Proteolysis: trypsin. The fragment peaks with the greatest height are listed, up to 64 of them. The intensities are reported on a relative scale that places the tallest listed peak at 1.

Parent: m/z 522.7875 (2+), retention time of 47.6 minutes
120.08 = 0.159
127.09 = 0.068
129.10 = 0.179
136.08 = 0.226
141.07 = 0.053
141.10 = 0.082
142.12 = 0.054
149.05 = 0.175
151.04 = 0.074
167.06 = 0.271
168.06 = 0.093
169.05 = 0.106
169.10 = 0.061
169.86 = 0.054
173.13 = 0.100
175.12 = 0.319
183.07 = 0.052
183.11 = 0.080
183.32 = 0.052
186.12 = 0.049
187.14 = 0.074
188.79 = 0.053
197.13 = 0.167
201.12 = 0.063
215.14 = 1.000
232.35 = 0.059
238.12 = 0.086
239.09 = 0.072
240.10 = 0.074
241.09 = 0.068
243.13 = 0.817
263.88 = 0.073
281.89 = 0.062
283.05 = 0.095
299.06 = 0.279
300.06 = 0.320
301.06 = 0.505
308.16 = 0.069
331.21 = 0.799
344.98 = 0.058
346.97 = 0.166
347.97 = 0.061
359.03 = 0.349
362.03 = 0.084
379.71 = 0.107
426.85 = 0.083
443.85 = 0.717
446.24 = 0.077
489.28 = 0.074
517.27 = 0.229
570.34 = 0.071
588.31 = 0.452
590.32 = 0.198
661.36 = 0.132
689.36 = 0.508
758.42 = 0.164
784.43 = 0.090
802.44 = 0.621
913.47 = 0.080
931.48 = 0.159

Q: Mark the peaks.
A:
  175.12 y1 +R
  331.21 y3 +GV
  446.24 y4 +D
  517.27 y5 +A
  588.31 y6 +A
  689.36 y7 +T
  802.44 y8 +L
  931.48 y9 +E
  243.13 b2 +LE
  784.43 y8-H2O
  913.47 y9-H2O
  215.14 a2

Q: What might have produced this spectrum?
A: LELTAADGVR [near certain, 99%]

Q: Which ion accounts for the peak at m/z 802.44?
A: It is y8 at m/z 802.44: the last 8 residues (LTAADGVR), charge 1+.

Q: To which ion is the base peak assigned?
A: That's a2 at m/z 215.14, in other words the first 2 residues (LE), charge 1+, minus CO.

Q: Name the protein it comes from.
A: TNFR-Cys domain-containing protein (PTSG_11806, F2TZE5, Salpingoeca rosetta), residues 2278 to 2287.

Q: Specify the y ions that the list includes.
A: y1, y3, y4, y5, y6, y7, y8 and y9.